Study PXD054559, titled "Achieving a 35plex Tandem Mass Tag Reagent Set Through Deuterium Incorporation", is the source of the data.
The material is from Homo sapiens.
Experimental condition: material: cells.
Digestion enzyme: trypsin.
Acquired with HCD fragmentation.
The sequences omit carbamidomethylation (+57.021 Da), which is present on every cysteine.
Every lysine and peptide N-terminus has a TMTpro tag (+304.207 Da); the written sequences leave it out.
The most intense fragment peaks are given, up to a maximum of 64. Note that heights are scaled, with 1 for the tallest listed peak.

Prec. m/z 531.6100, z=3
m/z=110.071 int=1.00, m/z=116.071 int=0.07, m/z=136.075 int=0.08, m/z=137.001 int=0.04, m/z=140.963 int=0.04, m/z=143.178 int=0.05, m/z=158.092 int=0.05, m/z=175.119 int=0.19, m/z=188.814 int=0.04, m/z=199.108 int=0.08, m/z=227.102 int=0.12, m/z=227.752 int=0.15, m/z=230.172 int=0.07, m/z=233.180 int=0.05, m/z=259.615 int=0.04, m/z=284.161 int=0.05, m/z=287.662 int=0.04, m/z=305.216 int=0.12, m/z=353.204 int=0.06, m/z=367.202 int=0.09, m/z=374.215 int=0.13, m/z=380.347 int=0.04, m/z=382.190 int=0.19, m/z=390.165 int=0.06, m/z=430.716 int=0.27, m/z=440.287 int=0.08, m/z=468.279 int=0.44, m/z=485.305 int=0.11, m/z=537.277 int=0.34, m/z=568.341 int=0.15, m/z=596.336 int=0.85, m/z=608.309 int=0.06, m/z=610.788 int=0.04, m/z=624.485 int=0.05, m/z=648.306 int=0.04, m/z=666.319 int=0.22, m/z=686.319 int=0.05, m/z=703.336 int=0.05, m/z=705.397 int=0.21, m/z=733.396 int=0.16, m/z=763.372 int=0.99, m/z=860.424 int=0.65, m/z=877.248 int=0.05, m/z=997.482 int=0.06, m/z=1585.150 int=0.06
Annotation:
175.119  y1
374.215  y4
537.277  y5
666.319  y6
763.372  y7
382.190  y7²⁺
860.424  y8
430.716  y8²⁺
997.482  y9
468.279  b1
596.336  b2
733.396  b3
367.202  b3²⁺
158.092  y1-NH3
648.306  y6-H2O
440.287  a1
568.341  a2
705.397  a3
199.108  int. PE-CO
227.102  int. PE
390.165  int. PEY
110.071  immonium H
136.075  immonium Y
305.216  whole tag
Possible peptides:
* YQHPPEYGAAR, 99%
Modified residues: only the fixed ones | Elemental formula: C66[13C]7H106N18[15N]2O20 | Calculated monoisotopic mass: 1591.8068 Da | Share of listed intensity explained: 84% | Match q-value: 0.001 | Protein's organism: Homo sapiens | Neutral mass: 1591.808 Da | Order not fixed by the main ion series: G8-A10